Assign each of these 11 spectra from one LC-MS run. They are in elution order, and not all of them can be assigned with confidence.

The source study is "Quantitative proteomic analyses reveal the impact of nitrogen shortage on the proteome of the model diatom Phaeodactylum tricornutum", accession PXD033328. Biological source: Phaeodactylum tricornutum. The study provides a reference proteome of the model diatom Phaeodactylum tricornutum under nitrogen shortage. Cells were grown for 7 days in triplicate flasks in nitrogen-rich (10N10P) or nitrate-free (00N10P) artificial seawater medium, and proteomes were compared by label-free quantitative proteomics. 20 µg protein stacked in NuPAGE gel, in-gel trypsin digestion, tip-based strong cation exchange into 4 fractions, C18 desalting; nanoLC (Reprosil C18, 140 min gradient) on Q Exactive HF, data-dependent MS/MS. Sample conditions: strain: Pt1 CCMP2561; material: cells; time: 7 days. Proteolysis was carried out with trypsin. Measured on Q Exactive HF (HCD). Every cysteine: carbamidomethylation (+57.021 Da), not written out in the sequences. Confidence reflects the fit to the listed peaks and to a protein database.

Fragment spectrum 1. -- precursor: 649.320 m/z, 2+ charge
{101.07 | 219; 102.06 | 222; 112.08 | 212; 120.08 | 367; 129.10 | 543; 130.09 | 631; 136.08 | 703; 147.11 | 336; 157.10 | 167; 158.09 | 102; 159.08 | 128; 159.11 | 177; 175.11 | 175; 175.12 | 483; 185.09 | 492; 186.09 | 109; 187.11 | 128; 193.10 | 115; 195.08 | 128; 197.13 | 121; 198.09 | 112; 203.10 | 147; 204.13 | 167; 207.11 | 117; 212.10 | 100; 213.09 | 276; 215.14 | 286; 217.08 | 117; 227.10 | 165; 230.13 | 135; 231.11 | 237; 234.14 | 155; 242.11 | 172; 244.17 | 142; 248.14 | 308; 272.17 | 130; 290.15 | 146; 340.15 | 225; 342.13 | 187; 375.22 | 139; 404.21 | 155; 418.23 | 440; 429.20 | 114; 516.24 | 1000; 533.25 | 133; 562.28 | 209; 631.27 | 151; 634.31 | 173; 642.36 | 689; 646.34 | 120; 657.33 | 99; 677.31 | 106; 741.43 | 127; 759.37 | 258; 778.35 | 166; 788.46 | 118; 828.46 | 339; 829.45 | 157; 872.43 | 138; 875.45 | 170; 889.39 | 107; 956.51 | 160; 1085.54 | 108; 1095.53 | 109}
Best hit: TTGYTQLEAEGK
Probability correct: 95%
Calculated mass: 1296.6198 Da
Explained intensity: 32%
Cleavages seen: 7 of 11
Order not fixed by the main ion series: G3-Y4, T5-Q6, A9-E10
Ions assigned:
147.11,y1
204.13,y2
404.21,y4
533.25,y5
646.34,y6
875.45,y8
1095.53,y10
203.10,b2
129.10,y1-H2O
130.09,y1-NH3
187.11,y2-NH3
185.09,b2-H2O
242.11,b3-H2O
175.11,a2
101.07,imm. Q
102.06,imm. E
136.08,imm. Y

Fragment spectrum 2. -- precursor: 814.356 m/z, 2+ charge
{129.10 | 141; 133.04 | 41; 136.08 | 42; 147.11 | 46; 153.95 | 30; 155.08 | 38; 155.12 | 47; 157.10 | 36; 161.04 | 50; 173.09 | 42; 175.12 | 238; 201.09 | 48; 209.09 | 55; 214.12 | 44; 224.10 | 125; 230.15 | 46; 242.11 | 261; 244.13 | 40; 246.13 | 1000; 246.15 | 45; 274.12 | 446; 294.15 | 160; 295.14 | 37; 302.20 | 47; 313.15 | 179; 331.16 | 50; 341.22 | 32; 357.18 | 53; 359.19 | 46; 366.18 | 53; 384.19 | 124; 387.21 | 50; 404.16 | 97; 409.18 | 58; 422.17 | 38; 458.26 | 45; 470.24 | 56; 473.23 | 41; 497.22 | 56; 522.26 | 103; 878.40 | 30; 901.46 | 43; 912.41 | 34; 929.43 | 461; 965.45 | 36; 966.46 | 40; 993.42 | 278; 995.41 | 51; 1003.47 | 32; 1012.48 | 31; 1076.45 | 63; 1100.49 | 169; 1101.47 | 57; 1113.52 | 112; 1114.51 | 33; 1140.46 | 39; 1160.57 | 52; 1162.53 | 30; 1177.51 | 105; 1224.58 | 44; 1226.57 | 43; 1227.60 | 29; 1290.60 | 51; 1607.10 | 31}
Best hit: CILTM(+15.99)PEQM(+15.99)STER
Probability correct: 55%
Ions assigned:
175.12,y1
993.42,y8
497.22,y8++
1140.46,y9
274.12,b2
387.21,b3
929.43,y8-CH4SO
1177.51,y10-CH4SO
1290.60,y11-CH4SO
470.24,b4-H2O
133.04,a1
246.13,a2

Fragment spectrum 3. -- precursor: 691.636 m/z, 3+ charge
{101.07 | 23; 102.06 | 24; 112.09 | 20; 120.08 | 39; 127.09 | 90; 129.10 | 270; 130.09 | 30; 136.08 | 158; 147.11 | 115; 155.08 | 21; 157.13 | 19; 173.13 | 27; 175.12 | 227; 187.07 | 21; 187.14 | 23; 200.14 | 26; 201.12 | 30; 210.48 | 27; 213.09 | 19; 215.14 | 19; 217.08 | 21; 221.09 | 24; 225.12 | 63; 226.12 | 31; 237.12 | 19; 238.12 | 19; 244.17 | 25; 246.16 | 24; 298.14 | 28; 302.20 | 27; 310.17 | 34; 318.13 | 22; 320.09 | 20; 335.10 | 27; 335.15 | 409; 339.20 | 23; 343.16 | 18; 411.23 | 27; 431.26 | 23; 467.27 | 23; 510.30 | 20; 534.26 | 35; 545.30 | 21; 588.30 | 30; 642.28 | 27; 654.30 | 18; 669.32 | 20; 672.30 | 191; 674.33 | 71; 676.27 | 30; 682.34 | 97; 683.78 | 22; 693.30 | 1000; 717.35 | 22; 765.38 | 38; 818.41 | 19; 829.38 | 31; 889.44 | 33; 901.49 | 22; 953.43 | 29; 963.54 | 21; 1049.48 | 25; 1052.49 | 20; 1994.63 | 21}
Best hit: AKVDADDEADDVM(+15.99)GDVTYK
Probability correct: 90%
Calculated mass: 2071.8892 Da
Explained intensity: 21%
Cleavages seen: 6 of 18
Order not fixed by the main ion series: A1-K2, V3-V12, G14-V16
Ions assigned:
147.11,y1
310.17,y2
411.23,y3
682.34,y6
829.38,y7
200.14,b2
129.10,y1-H2O
130.09,y1-NH3
765.38,y7-CH4SO
102.06,imm. E
136.08,imm. Y

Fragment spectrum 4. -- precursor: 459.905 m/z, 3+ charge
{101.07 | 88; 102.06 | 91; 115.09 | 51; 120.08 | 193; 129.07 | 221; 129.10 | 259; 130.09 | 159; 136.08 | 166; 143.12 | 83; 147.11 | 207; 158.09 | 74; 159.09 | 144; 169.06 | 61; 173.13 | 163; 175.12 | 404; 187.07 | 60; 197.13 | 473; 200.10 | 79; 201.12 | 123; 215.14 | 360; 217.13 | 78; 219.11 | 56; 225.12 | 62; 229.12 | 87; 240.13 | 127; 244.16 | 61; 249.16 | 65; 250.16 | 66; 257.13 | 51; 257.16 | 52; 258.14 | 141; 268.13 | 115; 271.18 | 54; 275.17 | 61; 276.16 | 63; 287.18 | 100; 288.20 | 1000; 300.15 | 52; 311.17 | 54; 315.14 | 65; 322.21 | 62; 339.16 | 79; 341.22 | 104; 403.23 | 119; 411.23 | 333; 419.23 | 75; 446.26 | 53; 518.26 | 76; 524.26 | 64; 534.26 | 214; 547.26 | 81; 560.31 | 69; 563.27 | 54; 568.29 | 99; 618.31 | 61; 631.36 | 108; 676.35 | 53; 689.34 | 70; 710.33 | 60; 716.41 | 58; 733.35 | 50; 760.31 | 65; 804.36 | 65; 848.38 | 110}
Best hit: unidentified

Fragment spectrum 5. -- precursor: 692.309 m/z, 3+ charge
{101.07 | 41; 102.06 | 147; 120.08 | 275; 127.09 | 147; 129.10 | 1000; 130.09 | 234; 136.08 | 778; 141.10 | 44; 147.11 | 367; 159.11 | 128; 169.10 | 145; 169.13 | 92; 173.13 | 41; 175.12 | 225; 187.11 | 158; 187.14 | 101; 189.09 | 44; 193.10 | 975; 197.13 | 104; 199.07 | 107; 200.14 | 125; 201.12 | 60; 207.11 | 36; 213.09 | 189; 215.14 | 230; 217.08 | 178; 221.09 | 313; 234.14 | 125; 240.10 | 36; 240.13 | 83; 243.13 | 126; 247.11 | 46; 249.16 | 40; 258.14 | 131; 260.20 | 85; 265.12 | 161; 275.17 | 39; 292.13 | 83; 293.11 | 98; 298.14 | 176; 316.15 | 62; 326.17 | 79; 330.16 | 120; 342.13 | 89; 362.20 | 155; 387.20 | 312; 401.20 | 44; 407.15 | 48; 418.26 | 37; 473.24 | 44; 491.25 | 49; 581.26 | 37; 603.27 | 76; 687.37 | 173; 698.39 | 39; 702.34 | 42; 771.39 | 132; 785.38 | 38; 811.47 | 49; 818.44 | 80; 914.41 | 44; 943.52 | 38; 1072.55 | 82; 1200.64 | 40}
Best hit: unidentified

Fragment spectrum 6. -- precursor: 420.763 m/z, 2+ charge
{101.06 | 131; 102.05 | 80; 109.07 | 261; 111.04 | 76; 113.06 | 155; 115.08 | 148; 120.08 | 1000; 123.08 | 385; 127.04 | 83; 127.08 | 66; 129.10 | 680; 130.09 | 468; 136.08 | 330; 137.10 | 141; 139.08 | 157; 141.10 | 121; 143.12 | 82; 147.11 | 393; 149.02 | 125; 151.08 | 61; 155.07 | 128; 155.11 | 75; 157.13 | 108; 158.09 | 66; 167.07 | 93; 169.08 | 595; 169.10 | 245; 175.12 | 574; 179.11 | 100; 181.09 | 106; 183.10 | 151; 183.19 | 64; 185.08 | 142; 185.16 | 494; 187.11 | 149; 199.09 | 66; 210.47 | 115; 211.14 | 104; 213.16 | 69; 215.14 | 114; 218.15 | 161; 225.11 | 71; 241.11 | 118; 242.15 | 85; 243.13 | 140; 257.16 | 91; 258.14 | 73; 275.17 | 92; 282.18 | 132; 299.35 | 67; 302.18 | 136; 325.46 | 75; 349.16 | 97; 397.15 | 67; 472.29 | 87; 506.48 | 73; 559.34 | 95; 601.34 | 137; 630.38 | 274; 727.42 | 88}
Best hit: LPAIIDAK
Probability correct: 70%
Ions assigned:
147.11,y1
218.15,y2
559.34,y5
630.38,y6
211.14,b2
282.18,b3
129.10,y1-H2O
130.09,y1-NH3

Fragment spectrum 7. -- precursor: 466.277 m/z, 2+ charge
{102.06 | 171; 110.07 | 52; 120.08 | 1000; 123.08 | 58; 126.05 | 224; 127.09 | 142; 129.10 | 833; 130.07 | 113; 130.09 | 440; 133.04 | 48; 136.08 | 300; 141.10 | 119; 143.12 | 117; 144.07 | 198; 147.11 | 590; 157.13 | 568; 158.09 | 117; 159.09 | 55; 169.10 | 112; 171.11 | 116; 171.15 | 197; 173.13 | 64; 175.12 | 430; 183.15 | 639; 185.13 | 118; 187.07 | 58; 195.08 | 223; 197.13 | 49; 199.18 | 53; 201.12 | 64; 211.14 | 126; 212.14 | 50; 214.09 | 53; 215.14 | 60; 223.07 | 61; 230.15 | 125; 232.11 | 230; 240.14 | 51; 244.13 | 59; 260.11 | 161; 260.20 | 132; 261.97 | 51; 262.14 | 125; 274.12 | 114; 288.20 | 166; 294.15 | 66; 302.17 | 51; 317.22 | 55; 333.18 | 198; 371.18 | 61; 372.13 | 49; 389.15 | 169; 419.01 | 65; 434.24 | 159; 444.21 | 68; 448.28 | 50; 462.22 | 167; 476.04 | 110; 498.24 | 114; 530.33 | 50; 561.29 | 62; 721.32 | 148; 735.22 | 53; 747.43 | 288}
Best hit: ALGLETSLK
Probability correct: 65%
Ions assigned:
147.11,y1
260.20,y2
448.28,y4
747.43,y7
185.13,b2
129.10,y1-H2O
130.09,y1-NH3
157.13,a2
302.17,TSL internal
102.06,imm. E

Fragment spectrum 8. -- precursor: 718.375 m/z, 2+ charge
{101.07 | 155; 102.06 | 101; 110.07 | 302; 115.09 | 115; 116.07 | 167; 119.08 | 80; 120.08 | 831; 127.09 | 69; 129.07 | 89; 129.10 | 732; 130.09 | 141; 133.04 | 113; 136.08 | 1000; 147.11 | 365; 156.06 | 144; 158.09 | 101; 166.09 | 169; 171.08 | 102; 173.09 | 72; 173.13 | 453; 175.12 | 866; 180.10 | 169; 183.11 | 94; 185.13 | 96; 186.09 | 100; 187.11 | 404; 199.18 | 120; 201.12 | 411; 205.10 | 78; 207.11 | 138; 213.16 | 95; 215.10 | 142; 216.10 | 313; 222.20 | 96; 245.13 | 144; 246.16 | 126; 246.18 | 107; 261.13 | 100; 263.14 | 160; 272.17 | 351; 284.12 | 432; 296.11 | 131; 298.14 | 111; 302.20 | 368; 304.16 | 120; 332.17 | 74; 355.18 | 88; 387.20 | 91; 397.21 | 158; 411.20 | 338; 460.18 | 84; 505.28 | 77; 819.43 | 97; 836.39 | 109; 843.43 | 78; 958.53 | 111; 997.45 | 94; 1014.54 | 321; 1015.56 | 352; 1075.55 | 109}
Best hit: no peptide assigned

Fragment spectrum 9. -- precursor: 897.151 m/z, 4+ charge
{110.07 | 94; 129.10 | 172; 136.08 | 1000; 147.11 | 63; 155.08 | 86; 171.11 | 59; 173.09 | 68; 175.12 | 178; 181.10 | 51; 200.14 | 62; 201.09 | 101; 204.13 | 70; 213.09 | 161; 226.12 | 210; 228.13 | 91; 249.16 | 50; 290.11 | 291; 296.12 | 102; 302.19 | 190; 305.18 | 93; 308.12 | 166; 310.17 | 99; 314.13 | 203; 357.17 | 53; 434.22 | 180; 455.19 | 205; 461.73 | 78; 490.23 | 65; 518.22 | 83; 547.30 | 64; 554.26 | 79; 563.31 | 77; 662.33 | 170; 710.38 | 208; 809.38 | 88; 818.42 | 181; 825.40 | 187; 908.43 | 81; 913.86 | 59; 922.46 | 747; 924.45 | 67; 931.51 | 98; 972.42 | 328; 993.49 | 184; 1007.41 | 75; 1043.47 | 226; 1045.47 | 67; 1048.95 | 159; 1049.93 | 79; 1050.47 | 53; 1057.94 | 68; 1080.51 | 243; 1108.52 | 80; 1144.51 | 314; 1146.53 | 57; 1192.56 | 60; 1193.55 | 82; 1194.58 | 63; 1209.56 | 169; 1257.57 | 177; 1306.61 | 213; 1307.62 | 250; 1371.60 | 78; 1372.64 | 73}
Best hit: unknown

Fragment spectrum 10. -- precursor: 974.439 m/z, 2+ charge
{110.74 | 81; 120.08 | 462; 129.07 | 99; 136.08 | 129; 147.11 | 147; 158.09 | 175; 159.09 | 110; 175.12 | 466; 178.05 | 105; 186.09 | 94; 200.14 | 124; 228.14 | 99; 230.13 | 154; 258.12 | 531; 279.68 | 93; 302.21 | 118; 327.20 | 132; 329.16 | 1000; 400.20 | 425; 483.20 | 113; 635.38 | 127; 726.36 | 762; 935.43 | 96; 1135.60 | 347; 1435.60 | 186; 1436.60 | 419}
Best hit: AWAALPDSYSCPPCGAPK
Probability correct: 90%
Calculated mass: 1946.8655 Da
Explained intensity: 55%
Cleavages seen: 6 of 17
Order not fixed by the main ion series: A1-W2, P6-C11, P12-P17
Ions assigned:
147.11,y1
726.36,y7
1435.60,y13
258.12,b2
329.16,b3
400.20,b4
230.13,a2
129.07,GA internal
483.20,PPCGA internal
136.08,imm. Y
159.09,imm. W

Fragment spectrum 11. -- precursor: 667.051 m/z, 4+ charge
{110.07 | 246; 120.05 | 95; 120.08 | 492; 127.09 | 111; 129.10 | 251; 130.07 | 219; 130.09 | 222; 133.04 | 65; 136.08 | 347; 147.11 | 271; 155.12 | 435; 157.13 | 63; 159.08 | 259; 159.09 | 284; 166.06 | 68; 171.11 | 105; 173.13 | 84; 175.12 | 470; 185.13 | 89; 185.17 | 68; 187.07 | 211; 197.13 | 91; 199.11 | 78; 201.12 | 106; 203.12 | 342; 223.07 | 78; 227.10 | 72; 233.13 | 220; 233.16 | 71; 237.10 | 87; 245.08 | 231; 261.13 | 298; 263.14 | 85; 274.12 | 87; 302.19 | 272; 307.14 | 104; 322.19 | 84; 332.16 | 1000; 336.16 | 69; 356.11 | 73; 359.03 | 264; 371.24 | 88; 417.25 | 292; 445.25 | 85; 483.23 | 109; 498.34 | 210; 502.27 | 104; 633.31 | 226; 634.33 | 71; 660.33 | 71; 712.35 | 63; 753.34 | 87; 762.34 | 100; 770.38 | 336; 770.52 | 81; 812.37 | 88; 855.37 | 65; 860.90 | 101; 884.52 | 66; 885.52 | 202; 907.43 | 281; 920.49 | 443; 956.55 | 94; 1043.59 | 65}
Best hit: VMDWGELNPTEEDELHHTDLER
Probability correct: 90%
Calculated mass: 2664.1762 Da
Explained intensity: 24%
Cleavages seen: 7 of 21
Order not fixed by the main ion series: V1-N8, T10-L15, T18-D19, L20-E21
Ions assigned:
175.12,y1
417.25,y3
633.31,y5
770.38,y6
907.43,y7
812.37,y13++
860.90,y14++
753.34,y12-NH3++
203.12,a2
110.07,imm. H
159.09,imm. W